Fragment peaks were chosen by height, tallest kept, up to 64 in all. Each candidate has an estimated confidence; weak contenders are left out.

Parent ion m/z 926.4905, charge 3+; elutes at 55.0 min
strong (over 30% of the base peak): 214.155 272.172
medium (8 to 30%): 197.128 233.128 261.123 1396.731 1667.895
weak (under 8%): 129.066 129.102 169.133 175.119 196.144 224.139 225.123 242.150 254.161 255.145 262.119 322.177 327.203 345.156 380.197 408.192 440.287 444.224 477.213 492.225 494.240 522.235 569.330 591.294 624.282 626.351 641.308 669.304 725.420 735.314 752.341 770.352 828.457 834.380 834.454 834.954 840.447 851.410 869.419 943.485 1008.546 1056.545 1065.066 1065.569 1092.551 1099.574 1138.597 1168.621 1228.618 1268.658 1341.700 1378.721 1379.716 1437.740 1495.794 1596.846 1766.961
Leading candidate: QIPYFNFTVPTKLEGVDTNILDPR
P(correct): 0.99
Modifications: none
Calculated monoisotopic mass: 2776.4436 Da
Share of listed intensity explained: 78%
Protein match: Phosphoenolpyruvate carboxykinase (ATP) (pckA, A0A2D3L7E1)
Taxon: Prevotella intermedia
Residues whose order the peaks leave open: Q1-I2, P3-Y4, N6-T8, P10-K12, G15-V16, T18-D22
Fragment ions: 169.133: int VP-28, 175.119: y1, 197.128: int VP, 214.155: a2, 224.139: b2-18, 225.123: b2-17, 233.128: int PY-28, 242.150: b2, 254.161: y2-18, 255.145: y2-17, 261.123: int PY, 262.119: int FN, 272.172: y2, 322.177: b3-17, 327.203: int PTK, 408.192: int PYF, 440.287: int PTKL, 522.235: int PYFN, 569.330: int PTKLE, 626.351: int PTKLEG, 669.304: int PYFNF, 770.352: int PYFNFT, 828.457: y7, 834.454: y15^2, 834.954: y15^2 isotope, 943.485: y8, 1056.545: y19-17^2, 1065.066: y19^2, 1065.569: y19^2 isotope, 1092.551: b9-18, 1099.574: y10, 1138.597: y20^2, 1228.618: y11, 1268.658: y22^2, 1341.700: y12, 1667.895: y15, 1766.961: y16

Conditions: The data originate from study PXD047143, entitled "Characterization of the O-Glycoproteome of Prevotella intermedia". Taxonomy: Prevotella intermedia ATCC 25611 = DSM 20706. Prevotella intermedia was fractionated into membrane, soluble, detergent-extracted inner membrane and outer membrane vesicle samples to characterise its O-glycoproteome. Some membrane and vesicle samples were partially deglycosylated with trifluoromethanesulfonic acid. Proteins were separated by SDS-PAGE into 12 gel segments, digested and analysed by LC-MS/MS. Sample details: strain: ATCC 25611. Protein cleavage by trypsin. What were the spectra measured on? Orbitrap Fusion Lumos.